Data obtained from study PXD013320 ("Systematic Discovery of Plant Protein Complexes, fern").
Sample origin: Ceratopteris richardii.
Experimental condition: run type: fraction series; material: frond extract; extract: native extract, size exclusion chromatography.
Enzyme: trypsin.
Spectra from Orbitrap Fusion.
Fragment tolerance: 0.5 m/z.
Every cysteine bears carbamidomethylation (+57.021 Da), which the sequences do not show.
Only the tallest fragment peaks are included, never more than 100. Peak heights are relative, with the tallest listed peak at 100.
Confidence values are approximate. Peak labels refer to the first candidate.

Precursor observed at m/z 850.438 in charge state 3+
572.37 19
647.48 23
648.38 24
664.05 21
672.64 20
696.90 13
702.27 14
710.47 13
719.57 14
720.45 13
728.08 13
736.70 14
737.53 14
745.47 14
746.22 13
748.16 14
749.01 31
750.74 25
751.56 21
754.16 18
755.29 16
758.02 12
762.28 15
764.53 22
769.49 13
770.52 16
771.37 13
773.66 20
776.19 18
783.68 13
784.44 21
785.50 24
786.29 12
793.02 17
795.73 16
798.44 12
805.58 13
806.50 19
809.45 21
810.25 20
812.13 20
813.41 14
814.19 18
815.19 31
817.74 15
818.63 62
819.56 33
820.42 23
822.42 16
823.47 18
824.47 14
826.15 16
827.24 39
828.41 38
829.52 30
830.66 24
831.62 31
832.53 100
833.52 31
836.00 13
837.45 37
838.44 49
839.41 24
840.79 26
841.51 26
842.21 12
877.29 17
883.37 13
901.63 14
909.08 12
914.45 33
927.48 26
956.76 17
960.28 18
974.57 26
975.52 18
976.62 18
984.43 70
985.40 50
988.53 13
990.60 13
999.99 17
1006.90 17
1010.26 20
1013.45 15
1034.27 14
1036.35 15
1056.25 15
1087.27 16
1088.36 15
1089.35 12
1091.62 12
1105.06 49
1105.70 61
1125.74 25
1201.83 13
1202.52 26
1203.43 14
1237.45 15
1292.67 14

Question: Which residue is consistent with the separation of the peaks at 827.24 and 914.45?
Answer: The residue matching the gap of 87.21 is serine (S), residue mass 87.03.

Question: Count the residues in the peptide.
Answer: 23 residues long.

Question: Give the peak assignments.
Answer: 770.52 (y6); 827.24 (y7); 914.45 (y8); 1013.45 (y9); 764.53 (b7); 974.57 (b9); 818.63 (b15²⁺); 975.52 (b9 13C)

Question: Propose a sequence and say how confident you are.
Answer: LLHDTSPLPISAYQVSGEYSMIK - 0.98

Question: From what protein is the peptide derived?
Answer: Delta-aminolevulinic acid dehydratase (KP509_20G017900, A0A8T2SFD0), residues 357 to 379.